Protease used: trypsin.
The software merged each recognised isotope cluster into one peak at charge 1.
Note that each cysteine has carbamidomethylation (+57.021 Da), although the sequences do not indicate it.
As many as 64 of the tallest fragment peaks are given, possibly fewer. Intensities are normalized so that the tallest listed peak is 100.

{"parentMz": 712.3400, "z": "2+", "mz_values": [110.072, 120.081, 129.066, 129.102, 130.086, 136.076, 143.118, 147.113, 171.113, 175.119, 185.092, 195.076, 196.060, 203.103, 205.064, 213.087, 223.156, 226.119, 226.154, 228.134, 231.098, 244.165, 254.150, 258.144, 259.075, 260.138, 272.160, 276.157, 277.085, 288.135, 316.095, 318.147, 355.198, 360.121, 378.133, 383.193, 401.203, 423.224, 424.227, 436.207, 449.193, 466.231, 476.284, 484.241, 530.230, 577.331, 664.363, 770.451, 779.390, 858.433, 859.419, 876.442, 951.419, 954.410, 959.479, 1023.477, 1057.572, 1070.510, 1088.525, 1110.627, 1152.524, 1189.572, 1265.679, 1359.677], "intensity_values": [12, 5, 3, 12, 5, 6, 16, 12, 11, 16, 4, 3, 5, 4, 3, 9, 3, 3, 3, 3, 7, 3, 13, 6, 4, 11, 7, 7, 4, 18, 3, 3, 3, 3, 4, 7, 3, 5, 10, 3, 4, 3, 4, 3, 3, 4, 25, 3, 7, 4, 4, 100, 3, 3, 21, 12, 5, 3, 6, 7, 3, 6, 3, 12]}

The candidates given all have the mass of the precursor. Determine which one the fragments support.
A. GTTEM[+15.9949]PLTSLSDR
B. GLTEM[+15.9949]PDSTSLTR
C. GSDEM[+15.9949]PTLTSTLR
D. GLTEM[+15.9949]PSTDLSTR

B, peptide GLTEM[+15.9949]PDSTSLTR. b and y ions with a match: 1 for A, 11 for B, 3 for C and 9 for D.

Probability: 0.99
Assignments:
175.12: y1
476.28: y4
577.33: y5
664.36: y6
779.39: y7
876.44: y8
1023.48: y9
1152.52: y10
171.11: b2
272.16: b3
401.20: b4
858.43: y8-H2O
859.42: y8-NH3
959.48: y9-CH4SO
1088.53: y10-CH4SO
1189.57: y11-CH4SO
254.15: b3-H2O
383.19: b4-H2O
484.24: b5-CH4SO
530.23: b5-H2O
143.12: a2
244.17: a3
185.09: internal PD-CO
203.10: internal TE-CO
213.09: internal PD
231.10: internal TE
259.08: internal EM[+15.9949]-H2O
277.09: internal EM[+15.9949]
360.12: internal M[+15.9949]PD
378.13: internal TEM[+15.9949]